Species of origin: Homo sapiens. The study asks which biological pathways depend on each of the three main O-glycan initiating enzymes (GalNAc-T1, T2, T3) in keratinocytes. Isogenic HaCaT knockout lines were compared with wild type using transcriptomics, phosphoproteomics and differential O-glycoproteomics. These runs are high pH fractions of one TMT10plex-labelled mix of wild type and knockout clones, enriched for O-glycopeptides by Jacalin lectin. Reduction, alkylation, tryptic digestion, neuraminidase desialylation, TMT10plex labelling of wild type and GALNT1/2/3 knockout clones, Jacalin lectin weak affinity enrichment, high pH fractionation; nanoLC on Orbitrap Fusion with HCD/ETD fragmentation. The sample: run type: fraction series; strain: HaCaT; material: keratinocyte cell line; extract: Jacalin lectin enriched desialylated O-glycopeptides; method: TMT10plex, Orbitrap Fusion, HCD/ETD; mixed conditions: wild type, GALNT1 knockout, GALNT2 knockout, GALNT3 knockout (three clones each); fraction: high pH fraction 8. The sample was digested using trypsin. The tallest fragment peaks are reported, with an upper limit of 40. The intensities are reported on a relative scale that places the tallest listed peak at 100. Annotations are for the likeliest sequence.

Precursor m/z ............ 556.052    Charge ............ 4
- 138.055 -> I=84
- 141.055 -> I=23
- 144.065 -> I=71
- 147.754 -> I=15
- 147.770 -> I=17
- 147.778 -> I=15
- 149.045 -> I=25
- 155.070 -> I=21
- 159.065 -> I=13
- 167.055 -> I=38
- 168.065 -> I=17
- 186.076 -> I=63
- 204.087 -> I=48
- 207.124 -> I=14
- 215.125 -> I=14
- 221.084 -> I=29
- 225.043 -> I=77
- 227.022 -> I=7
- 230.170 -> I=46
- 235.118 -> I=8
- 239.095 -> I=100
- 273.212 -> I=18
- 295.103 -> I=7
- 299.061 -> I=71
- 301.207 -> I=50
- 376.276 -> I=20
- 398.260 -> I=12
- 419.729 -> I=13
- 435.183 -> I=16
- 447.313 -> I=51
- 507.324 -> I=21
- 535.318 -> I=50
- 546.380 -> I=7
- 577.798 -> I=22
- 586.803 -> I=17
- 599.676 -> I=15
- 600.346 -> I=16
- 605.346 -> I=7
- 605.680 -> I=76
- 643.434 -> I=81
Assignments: oxonium HexNAc fragment (138.055), y4 (643.434), Y0³⁺ (605.680), oxonium HexNAc fragment (144.065), oxonium HexNAc-H2O (186.076), y2 (447.313), b3 (535.318), b1 (301.207), oxonium HexNAc (204.087), cleaved tag (230.170), b9-H2O²⁺ (577.798), a3 (507.324), y1 (376.276), a1 (273.212), b9²⁺ (586.803), oxonium HexNAc-2H2O (168.065), internal-PH-CO (207.124), b6-H2O²⁺ (419.729), b2 (398.260), internal-PH (235.118), y3 (546.380)
Plausible peptides:
- (tmt)-APHPSHTSQPVAK(tmt) and O-linked sugar of composition HexNAc2 (+406.159 Da), position not fixed by the fragments (90%)